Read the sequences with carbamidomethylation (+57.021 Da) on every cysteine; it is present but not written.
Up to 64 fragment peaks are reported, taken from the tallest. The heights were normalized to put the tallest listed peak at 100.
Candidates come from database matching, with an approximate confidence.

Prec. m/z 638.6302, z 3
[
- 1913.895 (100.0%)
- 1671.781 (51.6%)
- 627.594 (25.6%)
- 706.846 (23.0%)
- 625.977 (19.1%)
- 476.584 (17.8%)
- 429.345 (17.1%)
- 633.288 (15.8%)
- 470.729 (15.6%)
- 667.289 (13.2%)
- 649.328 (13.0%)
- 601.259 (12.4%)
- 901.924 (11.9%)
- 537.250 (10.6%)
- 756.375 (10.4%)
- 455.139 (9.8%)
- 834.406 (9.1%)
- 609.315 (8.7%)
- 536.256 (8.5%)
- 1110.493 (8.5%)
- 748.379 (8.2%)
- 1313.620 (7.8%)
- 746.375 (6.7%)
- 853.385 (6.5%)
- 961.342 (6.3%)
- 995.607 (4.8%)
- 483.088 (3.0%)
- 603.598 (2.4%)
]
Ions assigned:
- precursor, 1913.895
- y14, 1671.781
- y12++, 706.846
- b12++, 633.288
- y5, 649.328
- y13++, 756.375
- b8-NH3, 834.406
- y4, 536.256
- y11, 1313.620
- y6, 746.375
Proposed sequence: NGACVVIHSDDPIMTQ[Deamidated]R
Certainty: probable, 85%
Other contenders: none found
Modified residues: deamidation on Q16
Elemental formula: C78H128N24O28S2
Mass error: -4.4 ppm
Intensity explained: 55%
Backbone bonds with an ion: 7 of 16
Species: Caulobacter vibrioides
Order not fixed by the main ion series: N1-A3, I7-D11, M14-R17

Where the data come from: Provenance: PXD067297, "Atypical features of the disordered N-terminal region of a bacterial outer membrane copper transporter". The sample comes from Caulobacter vibrioides NA1000. Conditions of this sample: strain: NA1000; medium: PYE. Digestion of the proteins employed trypsin. The mass spectrometer used for acquisition was timsTOF Pro.